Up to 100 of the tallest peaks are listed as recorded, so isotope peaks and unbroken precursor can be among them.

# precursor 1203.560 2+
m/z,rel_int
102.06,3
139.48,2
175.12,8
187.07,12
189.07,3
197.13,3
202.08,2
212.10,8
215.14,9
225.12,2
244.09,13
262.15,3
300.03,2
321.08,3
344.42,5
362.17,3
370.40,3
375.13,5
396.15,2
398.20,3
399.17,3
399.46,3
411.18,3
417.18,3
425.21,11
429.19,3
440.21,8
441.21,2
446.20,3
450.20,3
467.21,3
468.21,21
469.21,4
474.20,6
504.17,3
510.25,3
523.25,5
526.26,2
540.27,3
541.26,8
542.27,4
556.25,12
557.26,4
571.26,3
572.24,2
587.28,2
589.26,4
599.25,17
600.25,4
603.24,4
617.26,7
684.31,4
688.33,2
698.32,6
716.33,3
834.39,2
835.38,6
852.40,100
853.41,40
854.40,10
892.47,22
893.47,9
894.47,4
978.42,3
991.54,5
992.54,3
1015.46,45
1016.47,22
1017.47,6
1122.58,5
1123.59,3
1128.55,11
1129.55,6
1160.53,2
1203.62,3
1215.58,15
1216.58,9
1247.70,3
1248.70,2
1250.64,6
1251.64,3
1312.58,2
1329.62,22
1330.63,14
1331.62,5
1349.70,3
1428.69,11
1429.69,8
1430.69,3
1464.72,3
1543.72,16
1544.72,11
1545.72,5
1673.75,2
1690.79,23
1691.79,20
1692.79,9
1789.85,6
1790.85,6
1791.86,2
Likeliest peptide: EIGEGMVFDVNSLYPAQMYSR
Chance of being right: 99%
Elemental formula: C106H160N26O34S2; Explained intensity: 77%; Stretches of unproven order: E1-E4, G5-M6, P15-A16
Peak identities:
a1: 102.06
y1: 175.12
internal GE: 187.07
internal GM: 189.07
internal NS: 202.08
a2: 215.14
b2-H2O: 225.12
internal GEG: 244.09
y2: 262.15
internal VFD: 362.17
internal GEGM: 375.13
b4-H2O: 411.18
internal EGMV: 417.18
y3: 425.21
b4: 429.19
b5-H2O: 468.21
b5-H2O M+1: 469.21
y4: 556.25
y4 M+1: 557.26
a6: 589.26
b6-H2O: 599.25
b6-H2O M+1: 600.25
b6: 617.26
y5: 684.31
a7: 688.33
b7-H2O: 698.32
b7: 716.33
y7-H2O: 834.39
y7-NH3: 835.38
y7: 852.40
y7 M+1: 853.41
y7 M+2: 854.40
b9: 978.42
y8: 1015.46
y8 M+1: 1016.47
y8 M+2: 1017.47
y9: 1128.55
y9 M+1: 1129.55
y10: 1215.58
y10 M+1: 1216.58
y11-NH3: 1312.58
y11: 1329.62
y11 M+1: 1330.63
y11 M+2: 1331.62
y12: 1428.69
y12 M+1: 1429.69
y12 M+2: 1430.69
y13: 1543.72
y13 M+1: 1544.72
y13 M+2: 1545.72
y14-NH3: 1673.75
y14: 1690.79
y14 M+1: 1691.79
y14 M+2: 1692.79
y15: 1789.85
y15 M+1: 1790.85
y15 M+2: 1791.86

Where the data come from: Recorded for this sample: material: cell-free expression reaction (PURE system); time: 16 h at 37 °C; extract: tryptic digest. Enzyme: trypsin. The spectra were recorded on Q Exactive.